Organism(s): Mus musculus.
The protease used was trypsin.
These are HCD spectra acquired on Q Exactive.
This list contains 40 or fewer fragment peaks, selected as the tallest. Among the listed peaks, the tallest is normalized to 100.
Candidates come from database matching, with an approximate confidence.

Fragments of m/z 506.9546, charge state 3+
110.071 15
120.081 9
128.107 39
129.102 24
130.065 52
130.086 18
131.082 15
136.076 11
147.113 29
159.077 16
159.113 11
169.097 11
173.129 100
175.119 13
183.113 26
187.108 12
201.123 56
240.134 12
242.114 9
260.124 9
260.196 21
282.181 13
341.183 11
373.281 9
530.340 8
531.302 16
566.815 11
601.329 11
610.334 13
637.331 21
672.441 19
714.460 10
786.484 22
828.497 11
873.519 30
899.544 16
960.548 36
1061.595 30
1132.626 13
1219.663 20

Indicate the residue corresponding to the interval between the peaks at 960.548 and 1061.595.
The difference is 101.047, which corresponds to threonine (T), residue mass 101.048.

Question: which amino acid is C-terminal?
Lysine [K].

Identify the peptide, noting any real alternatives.
VTVSATSSNGK(+114.04)ILK
Estimated confidence: secure
Also possible: -

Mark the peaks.
| m/z | ion |
|---|---|
| 129.102 | y1-H2O |
| 130.086 | y1-NH3 |
| 131.082 | int. SA-CO |
| 147.113 | y1 |
| 159.077 | int. SA |
| 159.113 | int. VS-CO |
| 169.097 | int. VS-H2O |
| 173.129 | a2 |
| 183.113 | b2-H2O |
| 187.108 | int. VS |
| 201.123 | b2 |
| 242.114 | int. SAT-H2O |
| 260.124 | int. SAT |
| 260.196 | y2 |
| 282.181 | b3-H2O |
| 373.281 | y3 |
| 531.302 | y9 2+ |
| 566.815 | y10 2+ |
| 601.329 | y11-H2O 2+ |
| 610.334 | y11 2+ |
| 672.441 | y5 |
| 786.484 | y6 |
| 873.519 | y7 |
| 960.548 | y8 |
| 1061.595 | y9 |
| 1132.626 | y10 |
| 1219.663 | y11 |

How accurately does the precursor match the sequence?
Error +0.4 ppm vs. calculated m/z 506.9544.

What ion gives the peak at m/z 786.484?
mz=786.484; ion=y6; description=the last 6 residues (NGKILK), charge 1+

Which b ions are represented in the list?
b2.